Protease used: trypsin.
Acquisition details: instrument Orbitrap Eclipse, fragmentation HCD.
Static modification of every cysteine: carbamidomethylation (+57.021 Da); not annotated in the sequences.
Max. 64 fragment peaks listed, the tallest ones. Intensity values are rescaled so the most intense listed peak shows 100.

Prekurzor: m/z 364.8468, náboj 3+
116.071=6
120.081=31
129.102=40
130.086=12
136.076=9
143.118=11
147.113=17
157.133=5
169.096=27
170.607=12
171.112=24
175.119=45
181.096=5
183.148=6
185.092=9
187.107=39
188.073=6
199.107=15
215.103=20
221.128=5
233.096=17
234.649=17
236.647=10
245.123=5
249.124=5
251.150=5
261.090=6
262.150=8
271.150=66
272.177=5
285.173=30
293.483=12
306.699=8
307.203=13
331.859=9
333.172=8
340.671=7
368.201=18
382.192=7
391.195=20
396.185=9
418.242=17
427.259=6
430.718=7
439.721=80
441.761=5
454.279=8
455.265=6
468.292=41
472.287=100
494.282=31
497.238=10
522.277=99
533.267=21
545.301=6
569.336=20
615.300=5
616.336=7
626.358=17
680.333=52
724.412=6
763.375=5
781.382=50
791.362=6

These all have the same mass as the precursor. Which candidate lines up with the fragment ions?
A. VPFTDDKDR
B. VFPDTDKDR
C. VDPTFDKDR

The answer is C.

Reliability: very high
Matched peaks: 120.081 -> imm(F); 175.119 -> y1; 187.107 -> a2; 215.103 -> b2; 293.483 -> y7³⁺; 340.671 -> y5²⁺; 382.192 -> y6-H2O²⁺; 391.195 -> y6²⁺; 418.242 -> y3; 430.718 -> y7-H2O²⁺; 439.721 -> y7²⁺; 497.238 -> y8²⁺; 533.267 -> y4; 680.333 -> y5; 763.375 -> y6-H2O; 781.382 -> y6
Likely co-fragmented peptide: RGGPPGPPISR, 3+, precursor 364.21. Ions: 262.150 -> y2; 271.150 -> b3; 368.201 -> b4; 472.287 -> y4; 522.277 -> b6; 569.336 -> y5; 626.358 -> y6